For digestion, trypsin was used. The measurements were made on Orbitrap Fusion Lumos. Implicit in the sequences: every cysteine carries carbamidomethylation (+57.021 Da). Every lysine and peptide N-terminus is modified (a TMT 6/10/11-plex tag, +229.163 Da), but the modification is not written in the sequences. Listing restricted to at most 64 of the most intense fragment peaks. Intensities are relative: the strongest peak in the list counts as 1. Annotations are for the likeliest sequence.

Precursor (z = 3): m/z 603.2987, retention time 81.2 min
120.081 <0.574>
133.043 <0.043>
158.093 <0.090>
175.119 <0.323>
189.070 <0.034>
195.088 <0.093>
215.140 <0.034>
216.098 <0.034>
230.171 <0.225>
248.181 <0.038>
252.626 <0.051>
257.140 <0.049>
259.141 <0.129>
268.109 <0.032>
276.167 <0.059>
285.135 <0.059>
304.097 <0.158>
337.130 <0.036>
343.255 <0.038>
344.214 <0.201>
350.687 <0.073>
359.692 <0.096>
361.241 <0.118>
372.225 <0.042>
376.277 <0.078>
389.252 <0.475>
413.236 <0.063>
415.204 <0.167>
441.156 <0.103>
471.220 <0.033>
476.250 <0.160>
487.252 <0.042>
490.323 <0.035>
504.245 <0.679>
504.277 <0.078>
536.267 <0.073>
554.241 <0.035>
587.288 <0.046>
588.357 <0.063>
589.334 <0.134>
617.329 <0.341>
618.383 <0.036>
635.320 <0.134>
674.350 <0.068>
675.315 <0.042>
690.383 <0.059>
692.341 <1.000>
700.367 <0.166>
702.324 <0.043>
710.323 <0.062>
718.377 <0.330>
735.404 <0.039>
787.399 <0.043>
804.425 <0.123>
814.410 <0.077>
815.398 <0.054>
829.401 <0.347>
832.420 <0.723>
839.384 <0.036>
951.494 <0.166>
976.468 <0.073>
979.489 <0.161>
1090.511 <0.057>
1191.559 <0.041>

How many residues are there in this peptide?
The peptide is 13 residues long.

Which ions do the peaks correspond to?
y1 +R at 175.119, y2 +T at 276.167, y3 +L at 389.252, y4 +D at 504.277, y5 +M at 635.320, y6 +G at 692.341, y7 +H at 829.401, y7^2 at 415.204, y8 +F at 976.468, y9 +N at 1090.511, y10 +T at 1191.559, b1 +N at 344.214, b2 +C at 504.245, b3 +L at 617.329, b4 +T at 718.377, b5 +N at 832.420, b6 +F at 979.489, b8^2 +HG at 587.288, b10^2 +MD at 710.323, y1-17 at 158.093, y2-17 at 259.141, y3-17 at 372.225, y4-17 at 487.252, y6-17 at 675.315, b4-18 at 700.367, b5-18 at 814.410, b5-17 at 815.398, a2 at 476.250, a3 at 589.334, a4 at 690.383, a5 at 804.425, a6 at 951.494, int. GM at 189.070, int. HG at 195.088, int. LT at 215.140, int. TN at 216.098, int. FH-28 at 257.140, int. FH at 285.135, int. GMD at 304.097, int. HGMD at 441.156, imm. F at 120.081, imm. C(cam) at 133.043, cleaved tag at 230.171

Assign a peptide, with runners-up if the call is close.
{"NCLTNFHGMDLTR": "99%"}